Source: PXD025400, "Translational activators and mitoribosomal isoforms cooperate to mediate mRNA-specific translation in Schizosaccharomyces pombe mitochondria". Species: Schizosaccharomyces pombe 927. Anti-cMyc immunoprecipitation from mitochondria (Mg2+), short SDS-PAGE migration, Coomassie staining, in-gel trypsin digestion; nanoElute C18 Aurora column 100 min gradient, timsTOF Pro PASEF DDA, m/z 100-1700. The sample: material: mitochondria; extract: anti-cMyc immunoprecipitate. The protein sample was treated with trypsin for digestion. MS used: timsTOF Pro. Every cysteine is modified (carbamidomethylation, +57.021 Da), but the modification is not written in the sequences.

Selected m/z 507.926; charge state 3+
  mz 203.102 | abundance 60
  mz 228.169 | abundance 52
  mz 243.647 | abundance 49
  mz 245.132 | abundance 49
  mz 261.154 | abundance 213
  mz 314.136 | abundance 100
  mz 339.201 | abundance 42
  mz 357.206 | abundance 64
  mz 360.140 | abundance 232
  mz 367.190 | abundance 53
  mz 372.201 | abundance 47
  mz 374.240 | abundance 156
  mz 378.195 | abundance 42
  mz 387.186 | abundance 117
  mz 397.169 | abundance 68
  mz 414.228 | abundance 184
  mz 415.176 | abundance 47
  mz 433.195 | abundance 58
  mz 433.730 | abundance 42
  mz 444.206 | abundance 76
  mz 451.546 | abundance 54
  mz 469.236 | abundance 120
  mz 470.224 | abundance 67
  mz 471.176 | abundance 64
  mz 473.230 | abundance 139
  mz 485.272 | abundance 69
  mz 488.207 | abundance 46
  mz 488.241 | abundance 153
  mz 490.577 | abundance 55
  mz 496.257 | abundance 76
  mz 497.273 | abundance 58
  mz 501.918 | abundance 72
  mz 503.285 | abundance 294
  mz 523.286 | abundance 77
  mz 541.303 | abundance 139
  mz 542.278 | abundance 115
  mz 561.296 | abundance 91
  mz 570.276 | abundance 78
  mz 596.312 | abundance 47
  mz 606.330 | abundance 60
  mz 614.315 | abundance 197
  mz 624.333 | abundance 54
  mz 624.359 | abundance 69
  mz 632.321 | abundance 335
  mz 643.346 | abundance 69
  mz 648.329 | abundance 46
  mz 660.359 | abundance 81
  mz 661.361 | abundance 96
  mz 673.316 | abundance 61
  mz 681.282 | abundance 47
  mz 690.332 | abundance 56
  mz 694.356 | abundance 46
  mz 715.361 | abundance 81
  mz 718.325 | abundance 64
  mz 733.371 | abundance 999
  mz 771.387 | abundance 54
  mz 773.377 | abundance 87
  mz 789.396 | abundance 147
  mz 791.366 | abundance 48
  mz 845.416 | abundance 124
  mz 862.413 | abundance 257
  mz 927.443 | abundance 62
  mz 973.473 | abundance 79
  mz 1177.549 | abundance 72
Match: VKETTTETEELNK, near certain, 99%
Matched intensity: 56%
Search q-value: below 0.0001
Protein match: Heat shock protein 90 homolog (swo1, P41887)
Position in protein: 255-267
Organism: Schizosaccharomyces pombe
Stretches of unproven order: V1-K2, N12-K13
Assigned peaks:
733.371 → y6
632.321 → y5
503.285 → y4
862.413 → y7
360.140 → internal ETE
261.154 → y2
614.315 → y5-18
374.240 → y3
789.396 → b7
473.230 → y8-18(2+)
541.303 → b5-18
542.278 → b5-17
660.359 → b6
715.361 → y6-18
501.918 → parent-18(3+)
485.272 → y4-18
357.206 → b3
203.102 → internal TT
771.387 → b7-18
367.190 → y6(2+)
228.169 → b2
339.201 → b3-18